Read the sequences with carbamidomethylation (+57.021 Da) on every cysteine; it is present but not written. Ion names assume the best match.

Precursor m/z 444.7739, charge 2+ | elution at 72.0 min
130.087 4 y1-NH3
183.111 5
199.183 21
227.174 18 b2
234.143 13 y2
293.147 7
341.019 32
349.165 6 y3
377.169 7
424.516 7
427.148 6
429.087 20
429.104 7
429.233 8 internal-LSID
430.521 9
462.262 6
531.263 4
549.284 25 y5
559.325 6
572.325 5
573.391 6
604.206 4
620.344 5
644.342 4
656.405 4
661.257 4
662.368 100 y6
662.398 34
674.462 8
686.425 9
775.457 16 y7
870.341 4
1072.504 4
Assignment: LLLSIDSK (very high, 99%)
Modifications: none
Molecular formula: C40H73N9O13
Monoisotopic mass: 887.5328 Da
Mass error: +0.5 ppm
Share of listed intensity explained: 46%
Bond coverage: 5 of 7
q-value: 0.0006
Residues whose order the peaks leave open: S4-I5, S7-K8

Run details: The sample analysed here came from Fasciola hepatica. Cleaved with trypsin.